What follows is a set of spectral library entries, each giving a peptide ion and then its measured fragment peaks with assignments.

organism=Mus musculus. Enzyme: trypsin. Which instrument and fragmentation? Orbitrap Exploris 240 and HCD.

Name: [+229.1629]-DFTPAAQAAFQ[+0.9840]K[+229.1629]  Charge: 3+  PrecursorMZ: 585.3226
```
110.071: 491
115.086: 31
120.081: 503 "Imm-F"
133.043: 60
136.075: 53
141.102: 35 "internal-PA-CO"
153.066: 29
155.081: 29
169.097: 61 "internal-PA"
172.108: 38 "internal-AQ-CO"
175.119: 32
191.118: 61
200.103: 171 "internal-AQ"
225.098: 52
230.170: 303 "tag ion"
240.135: 46 "internal-PAA"
249.123: 53 "internal-FT"
254.114: 29
257.161: 30
271.140: 43 "internal-AAQ"
326.698: 32 "y3++"
331.689: 53
336.681: 134
340.125: 95
345.198: 80 "b1"
345.687: 168
368.193: 76 "internal-PAAQ"
376.276: 495 "y1"
381.205: 239
416.724: 195
430.251: 51
480.754: 28
487.308: 57 "y2-H2O"
492.266: 149 "b2"
492.302: 29
505.318: 522 "y2"
516.271: 97
531.299: 71
532.274: 67
549.286: 51
565.320: 62 "a3"
575.303: 187 "b3-H2O"
575.790: 55
593.313: 823 "b3"
624.298: 99
633.303: 362
646.341: 31
652.387: 567 "y3"
675.847: 40
678.366: 73
723.424: 397 "y4"
733.408: 137 "a5"
760.405: 36
761.403: 999 "b5"
779.412: 156
794.461: 234 "y5"
804.445: 68 "a6"
832.440: 398 "b6"
898.489: 37
905.496: 37 "y6-NH3"
908.471: 67
926.481: 177
960.500: 80 "b7"
1031.534: 44 "b8"
```
Match probability: 99%

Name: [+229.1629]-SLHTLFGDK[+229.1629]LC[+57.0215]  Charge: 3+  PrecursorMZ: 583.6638
```
110.071: 784 "Imm-H"
120.081: 237 "Imm-F"
133.043: 38 "Imm-C(cam)"
136.076: 44
159.091: 70
173.150: 40
179.048: 118 "y1"
187.144: 120 "internal-TL-CO"
209.103: 98
215.139: 40 "internal-TL"
230.169: 662 "tag ion"
270.178: 244
284.176: 828 "b3++"
292.132: 43 "y2"
311.697: 416
312.687: 267
313.244: 41
317.202: 143 "b1"
320.702: 133
325.694: 866 "b4-H2O++"
330.270: 93
334.700: 739 "b4++"
355.231: 74
368.239: 493
375.272: 102
376.275: 999
377.244: 73
382.236: 120 "b5-H2O++"
391.242: 52 "b5++"
400.276: 40
402.291: 122 "a2"
426.246: 40
428.246: 46
429.255: 89
430.286: 686 "b2"
471.350: 59 "internal-K[+229.1629]L"
473.328: 83
480.618: 46
488.812: 45
513.335: 267
529.354: 55
530.312: 125 "internal-GDK[+229.1629]"
535.840: 106
539.349: 80 "a3"
541.795: 64 "b8-H2O++"
549.334: 82 "b3-H2O"
566.364: 65
567.345: 353 "b3"
574.364: 63
574.837: 87
615.402: 72
624.366: 108
628.422: 68
643.397: 117 "internal-GDK[+229.1629]L"
649.389: 309 "y3"
667.875: 41
668.391: 156 "b4"
677.381: 134 "internal-FGDK[+229.1629]"
762.469: 113
764.416: 108 "y4"
790.465: 126
821.438: 496 "y5"
968.506: 471 "y6"
1081.590: 106 "y7"
```
Match probability: 99%

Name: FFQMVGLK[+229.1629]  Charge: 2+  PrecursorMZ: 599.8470
```
110.071: 36
120.081: 794 "Imm-F"
133.043: 23
136.076: 31
165.102: 48
167.081: 53
184.108: 73
203.121: 33 "internal-MV-CO"
214.101: 40
227.103: 21
230.170: 229 "tag ion"
231.116: 23 "internal-MV"
232.111: 56 "internal-QM-CO"
242.096: 44
243.080: 14
247.144: 14
259.108: 22
260.106: 67 "internal-QM"
267.149: 363 "a2"
276.134: 166 "internal-FQ"
288.137: 17 "internal-MVG"
295.144: 165 "b2"
312.170: 29
314.152: 16
341.164: 20
342.148: 40
343.253: 21
359.174: 38 "internal-QMV"
376.275: 443 "y1"
378.184: 16
390.148: 14
399.168: 22
407.175: 39 "internal-FQM"
423.202: 261 "b3"
433.296: 22
442.323: 46
443.772: 48
461.219: 25
477.250: 17
487.308: 14
489.359: 169 "y2"
505.319: 39
523.828: 21
528.371: 14 "y3-H2O"
536.822: 19
543.334: 16
545.378: 27
546.381: 999 "y3"
548.324: 26
553.853: 26
554.243: 18 "b4"
570.382: 61
614.373: 20
634.362: 33
639.404: 19
645.449: 521 "y4"
661.406: 26
730.409: 23
776.490: 290 "y5"
781.431: 16
886.537: 13
887.519: 71 "y6-NH3"
904.548: 59 "y6"
944.509: 20
```
Match probability: 99%

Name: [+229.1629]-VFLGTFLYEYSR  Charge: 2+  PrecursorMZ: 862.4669
```
110.071: 56
112.087: 57 "Imm-R-NH3"
115.086: 32
120.081: 302 "Imm-F"
136.075: 347 "Imm-Y"
158.092: 81 "y1-NH3"
174.203: 37
175.119: 285 "y1"
175.156: 58
188.159: 86
229.166: 38
230.170: 999 "tag ion"
245.124: 94 "y2-NH3"
262.151: 61 "y2"
265.117: 32 "internal-YE-CO"
288.134: 46
293.113: 75 "internal-YE"
301.207: 41
301.243: 454 "a1"
329.238: 590 "b1"
376.275: 42
400.275: 54
408.187: 81 "y3-NH3"
419.229: 53 "internal-FLGT"
425.214: 241 "y3"
438.762: 48
448.311: 86 "a2"
473.328: 32
476.306: 418 "b2"
554.256: 59 "y4"
561.396: 80 "a3"
589.390: 195 "b3"
646.412: 123 "b4"
657.391: 34
700.293: 33 "y5-NH3"
703.434: 35
717.318: 73 "y5"
719.466: 39 "a5"
729.449: 92 "b5-H2O"
747.459: 258 "b5"
786.434: 35
830.404: 87 "y6"
853.460: 70 "precursor-H2O++"
866.533: 55 "a6"
876.516: 81 "b6-H2O"
894.528: 388 "b6"
914.492: 53
977.470: 91 "y7"
979.619: 32 "a7"
1007.611: 288 "b7"
1078.519: 80 "y8"
1135.541: 390 "y9"
1170.676: 86 "b8"
1248.625: 275 "y10"
1299.717: 124 "b9"
1377.682: 41 "y11-H2O"
1395.693: 646 "y11"
1411.846: 75
1494.761: 171
1523.768: 38
1549.783: 100
1565.797: 118
1566.797: 214
1567.799: 850
```
Match probability: 99%

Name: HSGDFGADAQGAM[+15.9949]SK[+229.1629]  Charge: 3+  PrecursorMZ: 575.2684
```
110.071: 420 "Imm-H"
120.081: 115 "Imm-F"
157.061: 119
159.076: 104
171.076: 112
175.071: 130
187.071: 153
189.087: 116
199.071: 95
203.066: 299
217.082: 192
223.152: 149 "y2-H2O++"
225.098: 255 "b2"
230.169: 684 "tag ion"
232.140: 237
240.098: 150
260.087: 123 "internal-SGD"
273.676: 115 "y3-CH4SO++"
305.675: 133 "y3++"
309.177: 188
313.243: 138
330.270: 117
351.721: 93
376.276: 803 "y1"
380.213: 145
394.153: 87 "b8++"
397.147: 237 "b4"
415.287: 291
445.297: 175 "y2-H2O"
447.313: 942
463.308: 999 "y2"
473.290: 88
522.212: 87 "b11++"
528.371: 103
530.314: 199
544.214: 191 "b5"
546.345: 503 "y3-CH4SO"
554.645: 244
562.341: 492
583.226: 92 "b6-H2O"
589.351: 184
601.236: 475 "b6"
610.343: 292 "y3"
617.346: 898
617.383: 120 "y4-CH4SO"
649.372: 890
672.273: 263 "b7"
674.403: 528 "y5-CH4SO"
681.380: 96 "y4"
702.435: 193
730.431: 245
738.401: 238 "y5"
760.404: 251
769.289: 107 "b8-H2O"
777.431: 282
785.438: 97
787.300: 959 "b8"
817.463: 156
858.336: 263 "b9"
906.474: 163
918.439: 97
946.508: 129
993.513: 148
1043.415: 91 "b11"
```
Match probability: 99%

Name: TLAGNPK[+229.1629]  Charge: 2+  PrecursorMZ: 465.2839
```
110.071: 29
112.087: 21
142.122: 21
143.118: 39
157.133: 17 "internal-LA-CO"
158.092: 14
171.076: 30
172.071: 20 "internal-GN"
175.119: 117
175.156: 18
185.128: 24 "internal-LA"
187.144: 840 "a2"
187.151: 20
195.087: 20
197.128: 16 "b2-H2O"
198.087: 23
212.103: 19 "internal-NP"
215.139: 295 "b2"
230.113: 13
230.169: 160 "tag ion"
237.168: 103
239.114: 57
243.108: 54 "internal-AGN"
267.134: 49
268.165: 19 "b3-H2O"
272.135: 22
277.163: 54
286.176: 36 "b3"
297.191: 17
310.175: 16
315.203: 16
317.202: 26
338.171: 31
341.182: 18
352.161: 28
369.187: 34
376.275: 166 "y1"
386.214: 17
394.208: 21
412.218: 28
430.286: 34
455.317: 14 "y2-H2O"
456.758: 21
472.325: 38
473.328: 999 "y2"
483.229: 23
516.335: 14
544.294: 15
544.328: 177
570.344: 17 "y3-NH3"
587.371: 50 "y3"
613.339: 17
644.392: 199 "y4"
655.360: 44
698.401: 16 "y5-NH3"
700.372: 28
714.427: 17
715.429: 324 "y5"
715.483: 14
727.430: 15
755.424: 26
771.409: 19
772.408: 36
773.411: 97
```
Match probability: 98%